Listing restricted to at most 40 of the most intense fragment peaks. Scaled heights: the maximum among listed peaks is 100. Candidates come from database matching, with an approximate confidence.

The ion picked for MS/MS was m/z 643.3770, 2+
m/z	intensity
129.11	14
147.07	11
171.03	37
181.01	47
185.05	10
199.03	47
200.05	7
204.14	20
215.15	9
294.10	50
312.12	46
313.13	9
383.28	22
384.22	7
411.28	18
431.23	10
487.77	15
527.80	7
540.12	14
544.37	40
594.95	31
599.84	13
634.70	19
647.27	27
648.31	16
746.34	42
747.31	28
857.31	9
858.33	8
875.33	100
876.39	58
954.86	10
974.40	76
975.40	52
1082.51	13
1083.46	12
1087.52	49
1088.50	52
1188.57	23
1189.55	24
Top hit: PTLVEVSRSLGK (99%)
Formula: C56H100N16O18
Calculated monoisotopic mass: 1284.7402 Da
Backbone bonds with an ion: 8 of 11
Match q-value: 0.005
Protein: Albumin (ALB, P02769)
Measured neutral mass: 1284.739 Da
Cleavage: one end was not made by the enzyme
Residues whose order the peaks leave open: S7-L10
Fragment annotation:
  147.07 y1
  204.14 y2
  647.27 y6
  746.34 y7
  875.33 y8
  974.40 y9
  487.77 y9 2+
  1087.52 y10
  544.37 y10 2+
  1188.57 y11
  594.95 y11 2+
  199.03 b2
  312.12 b3
  411.28 b4
  540.12 b5
  1082.51 b10
  857.31 y8-H2O
  181.01 b2-H2O
  294.10 b3-H2O
  171.03 a2
  383.28 a4
  876.39 y8 13C
  975.40 y9 13C

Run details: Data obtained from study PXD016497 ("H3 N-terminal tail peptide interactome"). Material from Xenopus laevis was analysed. Sample conditions: material: egg extract; extract: biotinylated H3.3 N-terminal tail peptide pull-down, streptavidin beads. Peptides were produced with trypsin as the protease. MS/MS on Orbitrap Fusion, fragmentation by HCD. Low-resolution MS/MS; allow 0.5 m/z on fragment masses.